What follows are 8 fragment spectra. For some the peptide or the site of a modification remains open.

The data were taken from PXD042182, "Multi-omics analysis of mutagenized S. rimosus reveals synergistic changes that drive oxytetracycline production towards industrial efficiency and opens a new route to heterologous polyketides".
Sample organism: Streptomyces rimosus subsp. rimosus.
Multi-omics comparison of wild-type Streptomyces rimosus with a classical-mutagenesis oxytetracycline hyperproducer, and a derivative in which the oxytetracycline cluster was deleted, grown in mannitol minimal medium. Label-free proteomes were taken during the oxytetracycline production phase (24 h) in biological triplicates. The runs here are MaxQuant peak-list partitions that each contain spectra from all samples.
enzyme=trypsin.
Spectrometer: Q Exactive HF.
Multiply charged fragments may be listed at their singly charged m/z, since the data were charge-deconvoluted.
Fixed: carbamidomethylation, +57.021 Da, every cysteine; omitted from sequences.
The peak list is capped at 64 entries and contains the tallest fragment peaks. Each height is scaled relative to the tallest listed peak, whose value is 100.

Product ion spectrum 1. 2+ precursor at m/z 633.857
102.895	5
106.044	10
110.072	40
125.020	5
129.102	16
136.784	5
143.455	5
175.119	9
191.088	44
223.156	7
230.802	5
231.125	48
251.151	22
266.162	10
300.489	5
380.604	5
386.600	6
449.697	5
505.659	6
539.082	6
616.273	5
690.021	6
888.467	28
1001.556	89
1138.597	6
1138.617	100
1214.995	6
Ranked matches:
1) KHLYRPPNNK 90%
Explained peaks: 110.072 is imm(H), 129.102 is y1-H2O, 223.156 is int HL-CO, 251.151 is int HL, 266.162 is b2, 888.467 is y7, 1001.556 is y8, 1138.617 is y9

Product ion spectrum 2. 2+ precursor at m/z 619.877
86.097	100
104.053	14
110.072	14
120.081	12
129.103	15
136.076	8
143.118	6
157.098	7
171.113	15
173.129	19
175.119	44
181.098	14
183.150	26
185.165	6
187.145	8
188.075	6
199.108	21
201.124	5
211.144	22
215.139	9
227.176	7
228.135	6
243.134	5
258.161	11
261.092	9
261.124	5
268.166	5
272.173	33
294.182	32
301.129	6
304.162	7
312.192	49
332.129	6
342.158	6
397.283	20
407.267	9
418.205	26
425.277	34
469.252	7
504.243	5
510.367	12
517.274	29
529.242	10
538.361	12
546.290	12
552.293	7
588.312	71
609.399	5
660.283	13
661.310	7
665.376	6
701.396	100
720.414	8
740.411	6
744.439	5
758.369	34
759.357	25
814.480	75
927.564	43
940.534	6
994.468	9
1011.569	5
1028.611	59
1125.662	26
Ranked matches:
1) LPTLLLAVGADR 99%
Explained peaks: 86.097 is imm(L/I), 129.103 is int VG-CO, 143.118 is int AV-CO, 157.098 is int VG, 171.113 is int AV, 175.119 is y1, 181.098 is int PT-H2O, 183.150 is a2, 187.145 is int TL-CO, 199.108 is int PT, 211.144 is b2, 215.139 is int TL, 227.176 is int LL, 228.135 is int AVG, 294.182 is b3-H2O, 312.192 is b3, 397.283 is a4, 407.267 is b4-H2O, 418.205 is y4, 425.277 is b4, 510.367 is a5, 517.274 is y5, 538.361 is b5, 588.312 is y6, 609.399 is int PTLLLA, 701.396 is y7, 814.480 is y8, 927.564 is y9, 1028.611 is y10, 1125.662 is y11

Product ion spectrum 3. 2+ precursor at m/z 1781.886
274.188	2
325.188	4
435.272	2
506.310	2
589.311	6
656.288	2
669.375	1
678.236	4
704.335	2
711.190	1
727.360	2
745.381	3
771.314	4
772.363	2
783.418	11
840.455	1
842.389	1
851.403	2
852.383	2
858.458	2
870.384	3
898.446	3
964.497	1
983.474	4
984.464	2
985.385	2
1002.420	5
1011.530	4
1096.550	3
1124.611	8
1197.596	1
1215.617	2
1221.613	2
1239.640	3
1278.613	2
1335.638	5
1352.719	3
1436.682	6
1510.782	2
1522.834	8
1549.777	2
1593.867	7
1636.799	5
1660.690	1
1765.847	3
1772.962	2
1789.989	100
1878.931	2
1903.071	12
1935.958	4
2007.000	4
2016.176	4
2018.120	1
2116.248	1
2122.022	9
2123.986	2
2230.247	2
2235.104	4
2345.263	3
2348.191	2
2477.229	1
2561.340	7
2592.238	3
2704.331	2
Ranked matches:
1) ISGLSASEILDELIDAGLESLTGGGAEIFDWEVR 99%
Explained peaks: 274.188 is y2, 589.311 is y4, 704.335 is y5, 727.360 is b8-H2O, 745.381 is b8, 840.455 is b9-H2O, 851.403 is y6, 858.458 is b9, 964.497 is y7, 1197.596 is b12-H2O, 1215.617 is b12, 1221.613 is y10, 1278.613 is y11, 1335.638 is y12, 1436.682 is y13, 1549.777 is y14, 1636.799 is y15, 1765.847 is y16, 1878.931 is y17, 1935.958 is y18, 2007.000 is y19, 2122.022 is y20, 2235.104 is y21, 2348.191 is y22, 2477.229 is y23, 2592.238 is y24

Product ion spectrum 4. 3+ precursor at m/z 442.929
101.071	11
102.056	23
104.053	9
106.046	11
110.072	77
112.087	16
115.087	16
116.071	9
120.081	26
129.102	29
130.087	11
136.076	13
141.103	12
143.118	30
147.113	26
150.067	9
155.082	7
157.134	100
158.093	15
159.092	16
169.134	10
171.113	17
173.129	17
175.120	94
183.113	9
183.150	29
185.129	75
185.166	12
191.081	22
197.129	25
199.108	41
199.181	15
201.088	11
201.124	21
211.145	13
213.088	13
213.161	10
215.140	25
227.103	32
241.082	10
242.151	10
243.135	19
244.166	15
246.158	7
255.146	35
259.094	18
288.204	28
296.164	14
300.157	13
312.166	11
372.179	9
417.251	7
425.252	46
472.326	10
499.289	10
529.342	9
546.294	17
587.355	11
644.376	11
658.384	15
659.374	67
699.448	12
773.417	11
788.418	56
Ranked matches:
1) KAVEAVAADLIAR 90%
Explained peaks: 102.056 is imm(E), 112.087 is imm(R-NH3), 141.103 is b3-H2O++, 158.093 is y1-NH3, 175.120 is y1, 183.113 is b2-NH3, 246.158 is y2, 472.326 is y4, 499.289 is b5, 587.355 is y5, 658.384 is y6

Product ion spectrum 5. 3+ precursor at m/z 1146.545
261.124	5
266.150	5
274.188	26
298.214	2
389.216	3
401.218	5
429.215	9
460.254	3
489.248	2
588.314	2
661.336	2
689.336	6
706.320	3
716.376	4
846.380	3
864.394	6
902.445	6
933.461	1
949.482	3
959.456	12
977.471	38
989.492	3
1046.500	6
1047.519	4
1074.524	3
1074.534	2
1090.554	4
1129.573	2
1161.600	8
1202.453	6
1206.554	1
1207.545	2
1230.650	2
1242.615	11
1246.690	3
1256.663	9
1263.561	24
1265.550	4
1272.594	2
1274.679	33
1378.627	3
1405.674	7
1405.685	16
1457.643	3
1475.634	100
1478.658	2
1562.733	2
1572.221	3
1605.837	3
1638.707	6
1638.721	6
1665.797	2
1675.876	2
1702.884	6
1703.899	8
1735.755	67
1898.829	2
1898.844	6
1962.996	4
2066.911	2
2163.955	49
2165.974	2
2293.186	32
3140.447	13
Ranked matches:
1) LAIPGPTSEHGTIPPAYPYPDGCGSWQQADVR 99%
Explained peaks: 261.124 is int YP, 266.150 is int PPA, 274.188 is y2, 298.214 is b3, 389.216 is y3, 429.215 is int PPAY, 460.254 is y4, 588.314 is y5, 689.336 is int PPAYPY, 716.376 is y6, 902.445 is y7, 989.492 is y8, 1046.500 is y9, 1161.600 is b12, 1206.554 is y10, 1246.690 is a13, 1256.663 is b13-H2O, 1263.561 is y11, 1274.679 is b13, 1457.643 is y13-H2O, 1475.634 is y13, 1638.707 is y14, 1702.884 is b17, 1703.899 is b17 13C, 1735.755 is y15, 1898.829 is y16, 1962.996 is b19, 2066.911 is y18, 2163.955 is y19, 3140.447 is y29

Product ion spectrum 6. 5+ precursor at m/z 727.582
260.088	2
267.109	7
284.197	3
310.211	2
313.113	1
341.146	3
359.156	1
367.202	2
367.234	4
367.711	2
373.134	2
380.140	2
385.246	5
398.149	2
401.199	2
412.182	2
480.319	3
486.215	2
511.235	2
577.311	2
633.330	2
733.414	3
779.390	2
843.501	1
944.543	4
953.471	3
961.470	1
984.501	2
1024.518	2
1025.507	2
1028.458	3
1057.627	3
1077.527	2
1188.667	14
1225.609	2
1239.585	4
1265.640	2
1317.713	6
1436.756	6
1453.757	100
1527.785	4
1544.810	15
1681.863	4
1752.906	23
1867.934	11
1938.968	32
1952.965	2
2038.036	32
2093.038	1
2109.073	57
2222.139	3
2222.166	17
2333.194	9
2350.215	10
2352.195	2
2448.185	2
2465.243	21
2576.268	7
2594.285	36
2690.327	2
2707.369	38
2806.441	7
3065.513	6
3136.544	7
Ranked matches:
1) AVITLADGSVIEDQLAVADAHPAGARPFDRPAYAR 99%
Explained peaks: 260.088 is int DGS, 284.197 is b3, 359.156 is int DGSV, 367.234 is b4-H2O, 373.134 is int EDQ, 385.246 is b4, 480.319 is b5-H2O, 577.311 is y5, 733.414 is y6, 961.470 is y18-NH3++, 1527.785 is y14-NH3, 1544.810 is y14, 1681.863 is y15, 1752.906 is y16, 1867.934 is y17, 1938.968 is y18, 2038.036 is y19, 2109.073 is y20, 2222.166 is y21, 2333.194 is y22-NH3, 2350.215 is y22, 2465.243 is y23, 2576.268 is y24-H2O, 2594.285 is y24, 2690.327 is y25-NH3, 2707.369 is y25, 2806.441 is y26, 3065.513 is y29, 3136.544 is y30

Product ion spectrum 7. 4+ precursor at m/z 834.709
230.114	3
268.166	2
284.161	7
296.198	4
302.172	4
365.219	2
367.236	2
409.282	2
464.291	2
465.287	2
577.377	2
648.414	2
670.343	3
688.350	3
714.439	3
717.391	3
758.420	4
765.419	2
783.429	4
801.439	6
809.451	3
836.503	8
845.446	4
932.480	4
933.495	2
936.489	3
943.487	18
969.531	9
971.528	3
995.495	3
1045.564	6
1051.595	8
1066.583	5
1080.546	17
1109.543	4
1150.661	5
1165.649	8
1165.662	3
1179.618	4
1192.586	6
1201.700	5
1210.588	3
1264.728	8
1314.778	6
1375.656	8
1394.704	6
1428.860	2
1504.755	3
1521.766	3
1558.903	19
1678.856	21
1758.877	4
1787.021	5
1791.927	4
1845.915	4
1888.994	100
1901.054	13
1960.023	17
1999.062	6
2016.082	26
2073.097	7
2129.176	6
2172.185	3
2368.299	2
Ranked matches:
1) GARTLILDEPTAVLVPQEVDALFDNLRELK 60%
Explained peaks: 717.391 is b14-NH3++, 845.446 is y14++, 943.487 is y16++, 969.531 is b9, 1066.583 is b10, 1999.062 is y17, 2172.185 is b21-NH3

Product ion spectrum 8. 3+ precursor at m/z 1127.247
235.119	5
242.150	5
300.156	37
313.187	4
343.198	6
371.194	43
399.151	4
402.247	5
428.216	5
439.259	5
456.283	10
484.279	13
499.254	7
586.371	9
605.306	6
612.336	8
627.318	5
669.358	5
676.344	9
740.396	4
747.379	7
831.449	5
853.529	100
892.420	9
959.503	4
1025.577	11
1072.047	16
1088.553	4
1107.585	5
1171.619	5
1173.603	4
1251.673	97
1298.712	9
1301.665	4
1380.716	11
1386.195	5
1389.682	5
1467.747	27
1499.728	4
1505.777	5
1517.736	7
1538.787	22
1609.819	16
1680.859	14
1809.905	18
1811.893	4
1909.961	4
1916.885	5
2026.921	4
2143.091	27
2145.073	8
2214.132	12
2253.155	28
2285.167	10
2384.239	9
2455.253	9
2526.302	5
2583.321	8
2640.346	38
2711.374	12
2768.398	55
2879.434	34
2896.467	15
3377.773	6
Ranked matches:
1) ALDALQGAGGAAVAAPHVEAAASEPEGDPAVALGAVR 99%
Explained peaks: 235.119 is int PH, 242.150 is int LQ, 300.156 is b3, 313.187 is int ALQ, 343.198 is a4, 371.194 is b4, 399.151 is int PEGD, 402.247 is y4, 428.216 is int DALQ, 456.283 is a5, 484.279 is b5, 586.371 is y6, 605.306 is int PHVEAA, 612.336 is b6, 669.358 is b7, 740.396 is b8, 853.529 is y9, 1025.577 is y11, 1072.047 is y22++, 1251.673 is y13, 1380.716 is y14, 1467.747 is y15, 1538.787 is y16, 1609.819 is y17, 1680.859 is y18, 1809.905 is y19, 2143.091 is y22, 2214.132 is y23, 2285.167 is y24, 2384.239 is y25, 2455.253 is y26, 2526.302 is y27, 2583.321 is y28, 2640.346 is y29, 2711.374 is y30, 2768.398 is y31, 2879.434 is y32-NH3, 2896.467 is y32